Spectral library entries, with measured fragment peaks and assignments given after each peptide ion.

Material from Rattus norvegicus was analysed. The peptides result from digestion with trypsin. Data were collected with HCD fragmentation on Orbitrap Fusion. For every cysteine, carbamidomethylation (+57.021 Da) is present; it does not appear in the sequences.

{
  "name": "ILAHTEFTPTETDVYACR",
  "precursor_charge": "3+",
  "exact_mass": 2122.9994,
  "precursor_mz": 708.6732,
  "ms2": [[120.081,7.8,"imm(F)"],[171.113,12.7,"int(TP-CO)"],[175.119,9.5,"y1"],[181.096,14.3,"int(TP-H2O)"],[199.108,14.3,"int(TP)"],[199.180,9.8,"a2"],[227.175,7.8,"b2"],[310.141,11.9,"int(PTE-H2O)"],[328.153,8.7,"int(PTE)"],[335.150,10.8,"y2"],[406.187,33.6,"y3"],[526.215,7.6],[536.321,7.1,"b5"],[544.225,19.1,"int(PTETD)"],[569.250,100.0,"y4"],[597.269,13.8,"y10-H2O^2+"],[597.763,8.0,"y10-NH3^2+"],[606.272,26.9,"y10^2+"],[611.808,7.6,"b11-H2O^2+"],[665.362,17.5,"b6"],[668.318,55.4,"y5"],[782.385,8.1],[783.346,57.8,"y6"],[784.336,19.5],[800.392,8.2],[812.431,28.8,"b7"],[869.458,11.4],[884.392,62.1,"y7"],[895.467,46.5,"b8-H2O"],[913.477,63.8,"b8"],[995.424,9.3,"y8-H2O"],[1013.437,31.8,"y8"],[1093.569,9.9,"b10-H2O"],[1111.582,7.6,"b10"],[1114.485,22.9,"y9"],[1124.471,8.4],[1193.526,9.2,"y10-H2O"],[1211.531,15.9,"y10"],[1456.691,6.6,"b13"],[1457.702,7.2,"b13 isotope"]]
}
Match confidence: 0.99

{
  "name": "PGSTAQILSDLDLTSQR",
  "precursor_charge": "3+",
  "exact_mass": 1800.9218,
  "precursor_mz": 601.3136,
  "ms2": [[110.071,15.2],[120.081,76.3],[129.102,13.3],[136.076,26.0],[175.118,43.7,"y1"],[183.077,38.7],[185.165,32.0],[200.103,72.3,"int(AQ)"],[201.124,25.9,"int(LS)"],[215.139,12.3,"int(LT)"],[229.119,22.7,"int(DL)"],[260.088,13.7],[262.151,18.3],[288.203,79.6],[298.137,11.9],[390.210,34.4,"y3"],[414.193,13.3,"b5"],[491.256,80.9,"y4"],[524.246,11.8,"b6-H2O"],[542.255,100.0,"b6"],[584.362,16.6],[604.342,47.4,"y5"],[655.341,91.5,"b7"],[701.359,13.4,"y6-H2O"],[719.365,85.3,"y6"],[768.397,25.0],[769.390,14.9],[827.475,14.4],[828.460,12.7],[832.452,34.9,"y7"],[834.382,14.2],[898.499,45.8],[947.485,32.6,"y8"],[952.498,12.2],[969.537,42.1],[970.499,45.7,"b10"],[1034.507,96.2,"y9"],[1084.568,40.4],[1147.594,12.9,"y10"],[1198.607,17.6,"b12"]]
}
Match confidence: 0.99